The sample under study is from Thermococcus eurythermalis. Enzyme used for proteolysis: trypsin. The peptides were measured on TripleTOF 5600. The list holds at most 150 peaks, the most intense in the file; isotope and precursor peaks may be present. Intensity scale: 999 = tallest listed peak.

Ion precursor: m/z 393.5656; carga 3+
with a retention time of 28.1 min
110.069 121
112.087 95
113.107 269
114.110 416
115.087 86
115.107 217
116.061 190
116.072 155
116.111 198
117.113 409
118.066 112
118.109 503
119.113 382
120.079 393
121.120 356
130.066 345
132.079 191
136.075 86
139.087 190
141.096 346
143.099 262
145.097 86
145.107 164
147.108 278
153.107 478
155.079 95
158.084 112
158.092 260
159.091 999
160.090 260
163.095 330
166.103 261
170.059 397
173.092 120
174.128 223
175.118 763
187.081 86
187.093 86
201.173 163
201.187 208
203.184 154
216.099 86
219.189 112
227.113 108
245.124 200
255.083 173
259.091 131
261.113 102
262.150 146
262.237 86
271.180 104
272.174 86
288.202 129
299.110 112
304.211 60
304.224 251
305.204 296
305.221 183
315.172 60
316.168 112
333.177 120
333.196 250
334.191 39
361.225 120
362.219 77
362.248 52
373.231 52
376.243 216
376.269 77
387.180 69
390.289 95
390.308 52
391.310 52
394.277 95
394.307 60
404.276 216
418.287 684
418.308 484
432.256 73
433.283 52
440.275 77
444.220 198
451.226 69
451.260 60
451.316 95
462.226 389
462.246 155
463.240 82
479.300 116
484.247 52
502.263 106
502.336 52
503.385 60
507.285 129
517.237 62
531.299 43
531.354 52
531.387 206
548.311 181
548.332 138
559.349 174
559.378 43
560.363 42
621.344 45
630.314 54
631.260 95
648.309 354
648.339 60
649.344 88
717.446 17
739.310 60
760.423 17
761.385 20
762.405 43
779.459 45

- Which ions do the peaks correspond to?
  * 175.12 = y1 +R
* 262.15 = y2 +S
* 462.23 = y4 +EA
* 648.31 = y5 +W
* 761.39 = y6 +L
* 418.29 = b1 +(+304.21)-L
* 531.39 = b2 +L
* 717.45 = b3 +W
* 158.09 = y1-NH3
* 245.12 = y2-NH3
* 315.17 = y3-H2O
* 316.17 = y3-NH3
* 444.22 = y4-H2O
* 390.31 = a1
* 503.39 = a2
* 112.09 = immonium R-NH3
* 159.09 = immonium W
* 113.11 = tag reporter
* 114.11 = tag reporter
* 115.11 = tag reporter
* 116.11 = tag reporter
* 117.11 = tag reporter
* 118.11 = tag reporter
* 119.11 = tag reporter
* 121.12 = tag reporter

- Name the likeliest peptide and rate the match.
  (+304.21)-LLWEASR, probability 95%

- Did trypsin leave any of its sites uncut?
  No.

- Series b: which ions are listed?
  b1, b2 and b3.

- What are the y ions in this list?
  y1, y2, y4, y5 and y6.